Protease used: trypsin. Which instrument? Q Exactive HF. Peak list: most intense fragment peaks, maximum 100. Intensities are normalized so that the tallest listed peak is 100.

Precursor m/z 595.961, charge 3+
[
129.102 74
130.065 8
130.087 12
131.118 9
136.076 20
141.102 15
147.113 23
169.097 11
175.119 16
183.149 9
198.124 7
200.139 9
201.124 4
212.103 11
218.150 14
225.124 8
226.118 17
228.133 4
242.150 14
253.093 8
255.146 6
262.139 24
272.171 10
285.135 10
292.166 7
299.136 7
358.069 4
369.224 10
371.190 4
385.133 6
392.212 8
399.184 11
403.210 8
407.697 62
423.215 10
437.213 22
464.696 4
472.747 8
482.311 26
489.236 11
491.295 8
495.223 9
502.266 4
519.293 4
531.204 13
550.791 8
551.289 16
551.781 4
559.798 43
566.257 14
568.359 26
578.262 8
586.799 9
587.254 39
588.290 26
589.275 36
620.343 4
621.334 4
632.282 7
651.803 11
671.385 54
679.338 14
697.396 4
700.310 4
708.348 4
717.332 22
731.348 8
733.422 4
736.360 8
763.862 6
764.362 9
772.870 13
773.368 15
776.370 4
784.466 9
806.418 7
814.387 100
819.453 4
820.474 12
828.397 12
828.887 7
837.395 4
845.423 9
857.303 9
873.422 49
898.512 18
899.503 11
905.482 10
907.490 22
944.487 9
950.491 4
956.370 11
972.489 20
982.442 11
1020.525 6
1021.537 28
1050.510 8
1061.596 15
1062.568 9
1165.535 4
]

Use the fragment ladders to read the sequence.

Precursor m/z 595.961, charge 3+, neutral mass 1784.861 Da.

y ions: C-terminus first, starting mass water plus a proton (19.018):
y1 175.119: +156.101 = R
y2 272.171: +97.052 = P
y3 403.210: +131.039 = M
y? 589.275: +186.065 = a gap that could be W, or A + D, or E + G
y? 717.332: +128.057 = Q
y? 814.387: +97.055 = P
y? 1050.510: +236.123 = a gap that could be H + V
y? 1165.535: +115.025 = D
Between the last y ion and the whole peptide (MH+): 620.33 = a gap (residues unknown)

The b series is read from the N-terminus and starts from a proton (1.007):
b2 242.150: +241.143 = a gap that could be L/I + Q
b3 371.190: +129.040 = E
b5 621.334: +250.144 = a gap that could be H + L/I
b6 736.360: +115.026 = D
b7 873.422: +137.062 = H
b8 972.489: +99.067 = V

Combined: <gap 241.143>E<gap 250.144>DHVPQ<gap 186.065>MPR. These steps give only the mass of each gap.

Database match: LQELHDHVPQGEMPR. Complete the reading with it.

241.143 = LQ (calculated 241.143)
250.144 = LH (calculated 250.143)
186.065 = GE (calculated 186.064)
Total: 1784.863 Da calculated, 1784.861 Da from the precursor.

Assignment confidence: 0.99
Fragment matches:
y1: 175.119
b2-NH3: 225.124
b2: 242.150
y2-NH3: 255.146
y2: 272.171
b3: 371.190
y7-NH3^2: 399.184
y3: 403.210
y7^2: 407.697
b7^2: 437.213
int ELHD: 495.223
y5: 589.275
b5: 621.334
y11^2: 651.803
y6-NH3: 700.310
y12^2: 708.348
y6: 717.332
b6: 736.360
y13-H2O^2: 763.862
y13-NH3^2: 764.362
y13^2: 772.870
y13^2 13C: 773.368
y7: 814.387
a7: 845.423
b7: 873.422
a8: 944.487
b8: 972.489
y9: 1050.510
y10: 1165.535
Probable second peptide in the scan: KYNLPASQLR (2+), giving b2 292.166, b4 519.293, y6 671.385, y7 784.466, y8 898.512